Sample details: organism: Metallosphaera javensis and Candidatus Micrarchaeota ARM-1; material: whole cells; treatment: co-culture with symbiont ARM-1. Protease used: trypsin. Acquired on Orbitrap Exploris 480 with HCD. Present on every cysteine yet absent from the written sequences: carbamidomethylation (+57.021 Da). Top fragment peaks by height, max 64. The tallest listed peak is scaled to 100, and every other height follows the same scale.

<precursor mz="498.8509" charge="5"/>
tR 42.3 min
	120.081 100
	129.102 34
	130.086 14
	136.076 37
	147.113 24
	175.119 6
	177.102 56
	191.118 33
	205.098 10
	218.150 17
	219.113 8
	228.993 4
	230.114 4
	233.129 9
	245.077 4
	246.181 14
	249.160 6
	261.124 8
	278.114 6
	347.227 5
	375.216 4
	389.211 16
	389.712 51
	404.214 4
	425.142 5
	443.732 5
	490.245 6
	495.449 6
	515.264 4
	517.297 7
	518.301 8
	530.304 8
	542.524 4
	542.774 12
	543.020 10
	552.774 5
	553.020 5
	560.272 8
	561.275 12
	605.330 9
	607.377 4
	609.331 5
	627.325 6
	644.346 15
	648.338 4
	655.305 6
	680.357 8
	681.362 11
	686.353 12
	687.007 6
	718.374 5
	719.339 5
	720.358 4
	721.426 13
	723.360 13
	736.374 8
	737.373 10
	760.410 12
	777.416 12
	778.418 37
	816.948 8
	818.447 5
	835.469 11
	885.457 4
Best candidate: GFTQDDGHIFLREDQLKDEVK
Confidence in the match: 0.90
Close rivals: none in contention
Modified residues: none
Precursor mass error: -0.2 ppm
Bonds covered: 8 of 20
Neutral mass: 2489.218 Da
Stretches of unproven order: G1-F2, T3-Q4, D5-H8, F10-K17
Peaks accounted for: immonium F (120.081), y1-H2O (129.102), y1-NH3 (130.086), y1 (147.113), a2 (177.102), b2 (205.098), y2 (246.181), y3 (375.216), internal-DDGH (425.142), y4 (490.245), parent-NH3 5+ (495.449), y17 3+ (686.353), y12 2+ (760.410), y13 2+ (816.948)